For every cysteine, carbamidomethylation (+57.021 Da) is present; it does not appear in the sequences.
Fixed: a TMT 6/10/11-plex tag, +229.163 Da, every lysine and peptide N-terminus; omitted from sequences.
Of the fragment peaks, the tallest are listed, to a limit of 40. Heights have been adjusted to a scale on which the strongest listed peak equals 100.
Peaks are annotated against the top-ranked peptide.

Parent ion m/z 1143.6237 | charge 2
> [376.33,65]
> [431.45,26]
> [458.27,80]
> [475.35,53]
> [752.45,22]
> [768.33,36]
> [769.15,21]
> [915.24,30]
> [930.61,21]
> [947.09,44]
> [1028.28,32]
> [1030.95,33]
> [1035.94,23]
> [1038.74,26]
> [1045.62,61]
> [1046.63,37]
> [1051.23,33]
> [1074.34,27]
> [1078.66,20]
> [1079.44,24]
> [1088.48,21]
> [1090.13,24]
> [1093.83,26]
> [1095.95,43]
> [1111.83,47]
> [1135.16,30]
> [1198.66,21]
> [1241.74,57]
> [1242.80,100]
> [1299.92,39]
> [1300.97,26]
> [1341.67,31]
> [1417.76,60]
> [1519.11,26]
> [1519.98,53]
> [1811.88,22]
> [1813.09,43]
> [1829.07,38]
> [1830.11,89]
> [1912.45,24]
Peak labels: 376.33: y1; 458.27: b2; 475.35: y2; 768.33: b5; 769.15: b5 iso1; 915.24: y15^2+; 1045.62: y8; 1046.63: y8 iso1; 1241.74: b9; 1417.76: y11; 1811.88: b15; 1829.07: y15
Rank 1: EVPNVTWADVGGLEDVK
Conf.: 80%

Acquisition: The sample originates from Paratrimastix pyriformis. Experimental condition: material: cells; tmt channels: differential centrifugation subcellular fractions (LOPIT). Proteins were proteolysed with trypsin. The spectra come from Orbitrap Fusion, and fragmentation was by CID. The fragment scans are low resolution (about ±0.5 m/z).